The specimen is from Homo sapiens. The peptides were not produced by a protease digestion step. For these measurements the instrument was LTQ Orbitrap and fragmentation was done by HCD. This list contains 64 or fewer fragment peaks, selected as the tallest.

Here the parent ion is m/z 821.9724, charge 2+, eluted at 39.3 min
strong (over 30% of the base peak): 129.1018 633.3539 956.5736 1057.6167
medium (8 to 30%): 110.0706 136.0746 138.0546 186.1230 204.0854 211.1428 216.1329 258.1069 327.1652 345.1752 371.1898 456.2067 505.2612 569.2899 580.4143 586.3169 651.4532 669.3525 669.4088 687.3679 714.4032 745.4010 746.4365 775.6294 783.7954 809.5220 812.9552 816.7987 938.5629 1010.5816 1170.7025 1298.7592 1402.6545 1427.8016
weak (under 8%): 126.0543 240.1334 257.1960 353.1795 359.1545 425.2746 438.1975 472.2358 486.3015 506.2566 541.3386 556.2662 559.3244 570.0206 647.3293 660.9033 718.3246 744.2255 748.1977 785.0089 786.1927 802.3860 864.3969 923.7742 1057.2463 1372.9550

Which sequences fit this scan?
SKEQLTPLIKKAGTE
Posterior probability: 99%
Also possible: none in contention

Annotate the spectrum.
{"y9": 956.5736, "y10": 1057.6167, "y6": 633.3539, "y5": 505.2612, "b2": 216.1329, "b6": 687.3679, "b6-18": 669.3525, "precursor-18^2+": 812.9552, "y11": 1170.7025, "b3": 345.1752, "int PLIKK": 580.4143, "b3-18": 327.1652, "y13": 1427.8016, "b12^2+": 669.4088, "b9": 1010.5816, "b5-17": 569.2899, "y12": 1298.7592, "y7": 746.4365, "int EQ": 258.1069, "b5": 586.3169, "y13^2+": 714.4032, "y9-18": 938.5629, "int EQL": 371.1898, "b4-17": 456.2067, "int PLIKKA": 651.4532, "int PL": 211.1428, "int LTPL": 425.2746, "int EQL-18": 353.1795, "y4-18": 359.1545, "int EQLT": 472.2358, "int KK": 257.1960}